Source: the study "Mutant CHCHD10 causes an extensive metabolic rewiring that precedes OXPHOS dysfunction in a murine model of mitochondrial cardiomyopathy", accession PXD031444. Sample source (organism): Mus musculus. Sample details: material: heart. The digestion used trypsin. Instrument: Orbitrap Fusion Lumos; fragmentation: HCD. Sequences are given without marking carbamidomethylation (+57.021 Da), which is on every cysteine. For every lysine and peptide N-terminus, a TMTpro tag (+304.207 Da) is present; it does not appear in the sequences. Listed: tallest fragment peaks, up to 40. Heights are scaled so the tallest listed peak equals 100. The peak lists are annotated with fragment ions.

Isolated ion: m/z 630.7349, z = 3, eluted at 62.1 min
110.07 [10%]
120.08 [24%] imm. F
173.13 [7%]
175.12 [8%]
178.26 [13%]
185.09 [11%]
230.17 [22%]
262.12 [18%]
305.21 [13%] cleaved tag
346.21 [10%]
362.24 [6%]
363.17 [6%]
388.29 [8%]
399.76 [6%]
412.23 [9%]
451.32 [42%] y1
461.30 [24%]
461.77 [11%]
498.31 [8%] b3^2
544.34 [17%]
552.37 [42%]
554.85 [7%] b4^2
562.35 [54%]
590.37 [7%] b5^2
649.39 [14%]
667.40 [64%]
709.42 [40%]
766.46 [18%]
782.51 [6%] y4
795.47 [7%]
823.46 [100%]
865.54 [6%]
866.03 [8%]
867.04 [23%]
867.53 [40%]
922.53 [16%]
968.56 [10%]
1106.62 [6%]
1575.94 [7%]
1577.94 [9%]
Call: EKEIAFLK
Conf.: 90%
PTMs: only the fixed ones
Formula: C70[13C]21H151N13[15N]6O22
Calculated mass: 1889.1808 Da
Precursor error: +1.1 ppm
Explained intensity: 14%
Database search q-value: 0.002
From protein: Isoform 2 of Inhibitor of nuclear factor kappa-B kinase-interacting protein (Ikbip, Q9DBZ1-2)
Position in protein: 313-320
Taxon: Mus musculus